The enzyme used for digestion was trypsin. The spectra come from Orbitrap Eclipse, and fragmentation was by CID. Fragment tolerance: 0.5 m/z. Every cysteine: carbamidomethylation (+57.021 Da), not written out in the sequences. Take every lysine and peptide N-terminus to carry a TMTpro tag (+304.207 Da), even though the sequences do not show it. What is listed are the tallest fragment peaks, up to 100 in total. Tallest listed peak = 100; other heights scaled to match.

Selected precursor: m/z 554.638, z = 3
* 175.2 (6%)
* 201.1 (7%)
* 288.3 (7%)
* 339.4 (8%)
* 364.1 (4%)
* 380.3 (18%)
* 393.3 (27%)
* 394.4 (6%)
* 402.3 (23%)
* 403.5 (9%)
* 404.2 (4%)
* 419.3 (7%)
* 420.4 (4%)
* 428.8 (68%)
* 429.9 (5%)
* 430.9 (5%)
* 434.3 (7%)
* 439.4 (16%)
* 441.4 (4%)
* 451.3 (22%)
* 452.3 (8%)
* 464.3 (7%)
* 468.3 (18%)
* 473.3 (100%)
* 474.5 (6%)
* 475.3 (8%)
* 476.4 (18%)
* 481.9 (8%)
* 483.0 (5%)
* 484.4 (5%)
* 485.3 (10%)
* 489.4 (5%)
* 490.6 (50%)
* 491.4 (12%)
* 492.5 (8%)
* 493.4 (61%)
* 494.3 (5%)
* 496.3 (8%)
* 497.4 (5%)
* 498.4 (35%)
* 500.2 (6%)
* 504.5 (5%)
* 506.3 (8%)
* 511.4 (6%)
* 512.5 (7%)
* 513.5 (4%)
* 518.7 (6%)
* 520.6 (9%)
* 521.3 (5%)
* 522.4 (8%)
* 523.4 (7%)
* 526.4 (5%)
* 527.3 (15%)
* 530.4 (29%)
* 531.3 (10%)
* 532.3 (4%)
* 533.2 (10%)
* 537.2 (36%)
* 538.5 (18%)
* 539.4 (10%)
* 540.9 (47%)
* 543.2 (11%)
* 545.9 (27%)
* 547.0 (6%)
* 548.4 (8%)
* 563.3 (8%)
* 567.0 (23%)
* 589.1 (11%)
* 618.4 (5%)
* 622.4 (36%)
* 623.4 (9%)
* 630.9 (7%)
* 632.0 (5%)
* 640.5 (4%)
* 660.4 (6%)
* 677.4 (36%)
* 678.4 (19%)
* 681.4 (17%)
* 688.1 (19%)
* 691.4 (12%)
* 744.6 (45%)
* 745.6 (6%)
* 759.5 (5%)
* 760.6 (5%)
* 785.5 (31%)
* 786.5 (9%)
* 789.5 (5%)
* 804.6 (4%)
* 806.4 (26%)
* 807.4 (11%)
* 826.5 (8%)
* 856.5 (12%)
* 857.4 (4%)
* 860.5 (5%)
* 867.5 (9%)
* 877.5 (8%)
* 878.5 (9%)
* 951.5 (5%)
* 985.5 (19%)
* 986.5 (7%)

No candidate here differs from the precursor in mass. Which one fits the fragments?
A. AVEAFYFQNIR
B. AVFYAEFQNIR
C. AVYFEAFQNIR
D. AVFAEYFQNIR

AVFYAEFQNIR, option B. Matches (b and y ions) = 10 for A, 16 for B, 12 for C and 12 for D.

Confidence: 99%
What each peak is: 175.2 y1, 288.3 y2, 402.3 y3, 530.4 y4, 677.4 y5, 339.4 y5²⁺, 806.4 y6, 877.5 y7, 439.4 y7²⁺, 475.3 b2, 622.4 b3, 785.5 b4, 856.5 b5, 428.8 b5²⁺, 985.5 b6, 493.4 b6²⁺, 567.0 b7²⁺, 630.9 b8²⁺, 688.1 b9²⁺, 744.6 b10²⁺, 531.3 y4 isotope, 623.4 b3 isotope, 678.4 y5 isotope, 786.5 b4 isotope, 807.4 y6 isotope, 857.4 b5 isotope, 986.5 b6 isotope